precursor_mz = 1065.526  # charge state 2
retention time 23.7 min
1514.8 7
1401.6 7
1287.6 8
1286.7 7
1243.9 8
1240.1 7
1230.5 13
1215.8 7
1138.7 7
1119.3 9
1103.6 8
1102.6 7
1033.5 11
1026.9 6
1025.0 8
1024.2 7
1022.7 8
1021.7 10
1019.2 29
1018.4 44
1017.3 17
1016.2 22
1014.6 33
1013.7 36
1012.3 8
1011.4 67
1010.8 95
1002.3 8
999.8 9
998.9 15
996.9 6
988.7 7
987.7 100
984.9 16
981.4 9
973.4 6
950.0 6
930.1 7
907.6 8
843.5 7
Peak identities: nothing assigned
Peptide matches: no peptide assigned

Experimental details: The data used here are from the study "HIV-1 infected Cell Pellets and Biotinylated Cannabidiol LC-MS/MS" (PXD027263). The origin of the sample is Homo sapiens. The peptides come from proteins digested with trypsin. MS2 spectra: CID, acquired on Orbitrap Fusion. Fragment tolerance: 0.5 m/z.